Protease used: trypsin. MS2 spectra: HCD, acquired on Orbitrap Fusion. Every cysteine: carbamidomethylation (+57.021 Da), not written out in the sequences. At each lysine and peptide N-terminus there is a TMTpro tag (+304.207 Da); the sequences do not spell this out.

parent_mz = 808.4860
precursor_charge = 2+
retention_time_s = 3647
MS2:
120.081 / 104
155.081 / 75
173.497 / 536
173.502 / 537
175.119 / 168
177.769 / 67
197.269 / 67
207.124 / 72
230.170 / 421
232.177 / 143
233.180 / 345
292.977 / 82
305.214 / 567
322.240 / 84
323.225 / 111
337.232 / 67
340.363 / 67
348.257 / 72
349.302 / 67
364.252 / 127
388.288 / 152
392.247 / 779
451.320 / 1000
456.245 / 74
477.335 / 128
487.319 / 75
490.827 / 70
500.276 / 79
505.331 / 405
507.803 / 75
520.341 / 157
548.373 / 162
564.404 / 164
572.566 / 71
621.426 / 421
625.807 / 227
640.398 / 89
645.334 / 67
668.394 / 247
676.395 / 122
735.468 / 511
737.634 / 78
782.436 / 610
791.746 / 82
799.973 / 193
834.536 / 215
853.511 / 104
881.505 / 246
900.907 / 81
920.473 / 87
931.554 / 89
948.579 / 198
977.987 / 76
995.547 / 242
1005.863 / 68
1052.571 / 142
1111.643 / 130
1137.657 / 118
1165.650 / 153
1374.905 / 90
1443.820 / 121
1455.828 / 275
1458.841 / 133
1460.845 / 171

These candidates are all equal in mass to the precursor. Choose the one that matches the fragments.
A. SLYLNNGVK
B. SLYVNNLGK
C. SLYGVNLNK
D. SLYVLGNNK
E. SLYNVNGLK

(E)

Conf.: 0.99
Interpreted peaks: y1 = 451.32, b1 = 392.25, b4 = 782.44, intact tag = 305.21, y4 = 735.47, y3 = 621.43, b2 = 505.33, b3 = 668.39, b5 = 881.51, b6 = 995.55, y5 = 834.54, y6 = 948.58, precursor-NH3++ = 799.97, y2 = 564.40, b8 = 1165.65, b7 = 1052.57, y7 = 1111.64, a2 = 477.34, a1 = 364.25, a8 = 1137.66, a5 = 853.51, a3 = 640.40, y6-NH3 = 931.55, b2-H2O = 487.32